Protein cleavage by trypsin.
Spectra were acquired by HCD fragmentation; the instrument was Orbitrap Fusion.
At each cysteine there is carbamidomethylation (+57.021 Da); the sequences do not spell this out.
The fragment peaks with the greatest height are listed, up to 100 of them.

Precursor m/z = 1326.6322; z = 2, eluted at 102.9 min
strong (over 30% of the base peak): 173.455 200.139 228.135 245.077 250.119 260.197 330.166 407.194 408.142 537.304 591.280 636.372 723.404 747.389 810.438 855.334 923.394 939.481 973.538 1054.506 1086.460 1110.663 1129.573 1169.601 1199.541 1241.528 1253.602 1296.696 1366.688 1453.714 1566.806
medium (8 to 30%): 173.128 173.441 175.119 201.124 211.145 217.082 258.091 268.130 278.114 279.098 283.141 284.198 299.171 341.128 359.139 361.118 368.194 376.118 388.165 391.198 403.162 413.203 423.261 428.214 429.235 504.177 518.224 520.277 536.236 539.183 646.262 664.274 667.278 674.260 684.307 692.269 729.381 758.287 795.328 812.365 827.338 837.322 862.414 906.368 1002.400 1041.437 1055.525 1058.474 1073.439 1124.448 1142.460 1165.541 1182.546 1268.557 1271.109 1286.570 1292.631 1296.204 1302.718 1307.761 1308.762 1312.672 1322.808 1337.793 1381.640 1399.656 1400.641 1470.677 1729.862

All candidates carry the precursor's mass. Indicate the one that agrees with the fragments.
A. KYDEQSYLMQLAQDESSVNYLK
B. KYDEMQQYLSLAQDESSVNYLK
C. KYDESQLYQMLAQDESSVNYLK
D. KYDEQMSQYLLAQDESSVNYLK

It's B: KYDEMQQYLSLAQDESSVNYLK. How many b and y ions does each candidate match? 17 for A, 23 for B, 17 for C and 18 for D.

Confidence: confident, 99%
Assignments:
| m/z | ion |
|---|---|
| 260.197 | y_2 |
| 376.118 | internal DEM |
| 388.165 | internal MQQ |
| 391.198 | internal NYL |
| 407.194 | b_3 |
| 408.142 | internal YDE |
| 423.261 | y_3 |
| 428.214 | internal LAQD |
| 504.177 | internal DEMQ |
| 518.224 | b_4-H2O |
| 520.277 | y_4-NH3 |
| 536.236 | b_4 |
| 537.304 | y_4 |
| 539.183 | internal YDEM |
| 636.372 | y_5 |
| 667.278 | b_5 |
| 723.404 | y_6 |
| 795.328 | b_6 |
| 810.438 | y_7 |
| 906.368 | b_7-NH3 |
| 923.394 | b_7 |
| 939.481 | y_8 |
| 1054.506 | y_9 |
| 1058.474 | b_18^2+ |
| 1086.460 | b_8 |
| 1165.541 | y_10-NH3 |
| 1199.541 | b_9 |
| 1253.602 | y_11 |
| 1268.557 | b_10-H2O |
| 1286.570 | b_10 |
| 1366.688 | y_12 |
| 1381.640 | b_11-H2O |
| 1399.656 | b_11 |
| 1453.714 | y_13 |
| 1566.806 | y_14 |
| 1729.862 | y_15 |